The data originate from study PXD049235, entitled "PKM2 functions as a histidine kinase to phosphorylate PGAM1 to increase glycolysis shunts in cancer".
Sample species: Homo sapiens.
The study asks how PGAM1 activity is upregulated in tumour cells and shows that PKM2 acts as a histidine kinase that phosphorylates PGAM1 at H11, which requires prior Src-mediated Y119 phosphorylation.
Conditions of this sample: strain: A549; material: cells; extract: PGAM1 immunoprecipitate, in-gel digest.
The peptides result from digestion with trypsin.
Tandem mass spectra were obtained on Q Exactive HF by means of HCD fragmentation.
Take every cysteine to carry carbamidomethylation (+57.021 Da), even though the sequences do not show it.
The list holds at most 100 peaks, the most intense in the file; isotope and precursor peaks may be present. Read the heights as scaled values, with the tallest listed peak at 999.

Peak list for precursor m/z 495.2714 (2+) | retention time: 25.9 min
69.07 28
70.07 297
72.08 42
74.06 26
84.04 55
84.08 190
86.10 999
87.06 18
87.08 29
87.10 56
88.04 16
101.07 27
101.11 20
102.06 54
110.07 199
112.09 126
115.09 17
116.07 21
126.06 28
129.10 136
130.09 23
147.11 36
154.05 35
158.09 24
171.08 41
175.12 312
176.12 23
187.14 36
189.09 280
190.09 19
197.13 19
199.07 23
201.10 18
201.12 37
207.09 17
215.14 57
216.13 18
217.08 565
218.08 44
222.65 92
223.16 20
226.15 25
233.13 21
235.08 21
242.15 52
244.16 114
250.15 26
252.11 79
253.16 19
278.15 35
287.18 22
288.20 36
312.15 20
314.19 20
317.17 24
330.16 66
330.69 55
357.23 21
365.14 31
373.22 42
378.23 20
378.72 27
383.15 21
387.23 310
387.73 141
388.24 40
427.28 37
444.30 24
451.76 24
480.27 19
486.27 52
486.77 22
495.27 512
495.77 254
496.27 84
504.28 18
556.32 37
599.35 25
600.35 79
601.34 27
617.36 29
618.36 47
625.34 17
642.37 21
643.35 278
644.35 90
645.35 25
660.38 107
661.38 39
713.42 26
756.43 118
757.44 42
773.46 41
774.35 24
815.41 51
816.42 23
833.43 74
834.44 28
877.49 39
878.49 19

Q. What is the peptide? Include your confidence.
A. SEISELRR - 90%

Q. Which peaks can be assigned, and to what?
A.
immonium E-H2O	84.04
immonium L/I	86.10
immonium L/I M+1	87.10
immonium E	102.06
immonium R-NH3	112.09
y1-NH3	158.09
y1	175.12
y1 M+1	176.12
a2	189.09
a2 M+1	190.09
b2-H2O	199.07
int IS	201.12
b2	217.08
b2 M+1	218.08
y4 2+	287.18
b3-H2O	312.15
y2-NH3	314.19
b3	330.16
y5 2+	330.69
y6-H2O 2+	378.23
y6-NH3 2+	378.72
y6 2+	387.23
y6 2+ M+1	387.73
y6 2+ M+2	388.24
y3-NH3	427.28
y3	444.30
y7 2+	451.76
prec-H2O 2+	486.27
prec-H2O 2+ M+1	486.77
prec 2+	495.27
prec 2+ M+1	495.77
prec 2+ M+2	496.27
y4-NH3	556.32
y5-H2O	642.37
y5-NH3	643.35
y5-NH3 M+1	644.35
y5-NH3 M+2	645.35
y5	660.38
y5 M+1	661.38
y6-NH3	756.43
y6-NH3 M+1	757.44
y6	773.46
b7	815.41
b7 M+1	816.42

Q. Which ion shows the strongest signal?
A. Peak m/z 86.10 -> immonium L/I: the immonium ion of leucine or isoleucine.

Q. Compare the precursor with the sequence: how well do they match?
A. theoretical_mz=495.2724; error=-1.9 ppm.

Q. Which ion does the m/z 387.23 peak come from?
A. Peak m/z 387.23 -> y6 2+: the last 6 residues (ISELRR), charge 2+.

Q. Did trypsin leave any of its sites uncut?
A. 1: after R7.